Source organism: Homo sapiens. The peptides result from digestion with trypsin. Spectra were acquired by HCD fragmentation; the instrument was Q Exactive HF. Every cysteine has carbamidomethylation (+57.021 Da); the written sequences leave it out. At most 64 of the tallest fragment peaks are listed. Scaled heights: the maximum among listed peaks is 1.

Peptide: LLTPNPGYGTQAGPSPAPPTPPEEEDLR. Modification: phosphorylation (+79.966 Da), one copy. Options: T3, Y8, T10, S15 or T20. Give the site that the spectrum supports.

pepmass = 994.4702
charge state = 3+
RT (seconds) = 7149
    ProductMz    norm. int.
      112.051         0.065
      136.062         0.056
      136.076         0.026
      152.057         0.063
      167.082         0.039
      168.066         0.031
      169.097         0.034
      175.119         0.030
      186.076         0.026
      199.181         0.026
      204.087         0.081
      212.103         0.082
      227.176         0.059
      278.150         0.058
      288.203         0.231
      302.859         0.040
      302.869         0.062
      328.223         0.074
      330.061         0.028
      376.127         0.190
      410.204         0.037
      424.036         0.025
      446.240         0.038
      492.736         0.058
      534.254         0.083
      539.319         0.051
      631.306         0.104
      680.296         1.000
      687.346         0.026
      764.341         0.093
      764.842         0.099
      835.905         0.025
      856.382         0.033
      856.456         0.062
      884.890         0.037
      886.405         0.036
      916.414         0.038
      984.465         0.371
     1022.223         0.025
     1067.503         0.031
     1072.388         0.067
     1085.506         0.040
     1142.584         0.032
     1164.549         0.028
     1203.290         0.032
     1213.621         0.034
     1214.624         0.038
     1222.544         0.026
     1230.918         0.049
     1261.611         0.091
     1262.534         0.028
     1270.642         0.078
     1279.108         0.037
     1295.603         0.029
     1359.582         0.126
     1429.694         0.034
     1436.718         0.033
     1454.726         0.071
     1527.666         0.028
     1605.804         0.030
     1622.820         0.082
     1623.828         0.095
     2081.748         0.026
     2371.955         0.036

With the modification on T20 there is a fit to y11++ at 680.296, y13++ at 764.341 and y11 at 1359.582; with it on S15 there is not. What is seen for y11++ at 680.296, y13++ at 764.341 and y11 at 1359.582 fits T20 and does not fit T10. A modification at T20 accounts for y11++ at 680.296, y13++ at 764.341 and y11 at 1359.582, whereas one at Y8 does not. Site assignment: T20 (LLTPNPGYGTQAGPSPAPPT[Phospho]PPEEEDLR).

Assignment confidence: near certain
Ion assignments: 136.076 (immonium Y), 169.097 (int PA), 175.119 (y1), 199.181 (a2), 212.103 (int PN), 227.176 (b2), 288.203 (y2), 328.223 (b3), 376.127 (int PPT[Phospho]), 410.204 (int TPNP), 492.736 (y8++), 534.254 (y9-H3PO4++), 539.319 (b5), 631.306 (y11-H3PO4++), 680.296 (y11++), 764.341 (y13++), 764.842 (y13++ M+1), 835.905 (y16-H3PO4++), 856.382 (y15++), 856.456 (b8), 884.890 (y16++), 984.465 (y8), 1067.503 (y9-H3PO4), 1142.584 (b11), 1164.549 (y10-H3PO4), 1213.621 (b12), 1214.624 (b12 M+1), 1261.611 (y11-H3PO4), 1262.534 (y10), 1270.642 (b13), 1359.582 (y11), 1429.694 (y13-H3PO4), 1436.718 (b15-H2O), 1454.726 (b15), 1527.666 (y13), 1605.804 (b17-NH3), 1622.820 (b17), 1623.828 (b17 M+1)